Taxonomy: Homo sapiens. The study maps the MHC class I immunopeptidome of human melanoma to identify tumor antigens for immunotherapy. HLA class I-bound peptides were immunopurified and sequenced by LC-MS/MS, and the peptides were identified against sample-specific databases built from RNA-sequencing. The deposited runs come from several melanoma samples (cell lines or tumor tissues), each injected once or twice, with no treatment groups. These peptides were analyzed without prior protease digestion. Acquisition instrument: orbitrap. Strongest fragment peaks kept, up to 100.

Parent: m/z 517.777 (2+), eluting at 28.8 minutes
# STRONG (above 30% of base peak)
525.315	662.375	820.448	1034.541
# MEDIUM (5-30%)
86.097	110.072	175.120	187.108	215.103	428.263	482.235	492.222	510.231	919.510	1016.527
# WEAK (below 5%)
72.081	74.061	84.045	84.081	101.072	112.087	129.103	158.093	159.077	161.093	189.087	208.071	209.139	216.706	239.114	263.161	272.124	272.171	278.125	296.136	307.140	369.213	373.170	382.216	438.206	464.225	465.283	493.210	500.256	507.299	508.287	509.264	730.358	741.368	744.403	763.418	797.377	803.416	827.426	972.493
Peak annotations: 175.120 -> y1 +R | 428.263 -> y4 +PVG | 525.315 -> y5 +P | 263.161 -> y5^2+ | 662.375 -> y6 +H | 763.418 -> y7 +T | 382.216 -> y7^2+ | 820.448 -> y8 +G | 919.510 -> y9 +V | 215.103 -> b2 +DV | 272.124 -> b3 +G | 373.170 -> b4 +T | 510.231 -> b5 +H | 803.416 -> b8 +PPV | 158.093 -> y1-NH3 | 508.287 -> y5-NH3 | 492.222 -> b5-H2O | 187.108 -> a2 | 482.235 -> a5 | 509.264 -> precursor-NH3^2+ | 1034.541 -> precursor | 159.077 -> internal-GT | 239.114 -> internal-TH | 278.125 -> internal-GTH-H2O | 296.136 -> internal-GTH | 72.081 -> immonium V | 74.061 -> immonium T | 110.072 -> immonium H | 112.087 -> immonium R-NH3
Proposed sequence: DVGTHPPVGR 0.90
Chemical formula: C44H71N15O14; Calculated mass: 1033.5305 Da; Share of listed intensity explained: 85%; Cleavages seen: 8 of 9; Organism: Homo sapiens; Order not shown by the fragments: P7-V8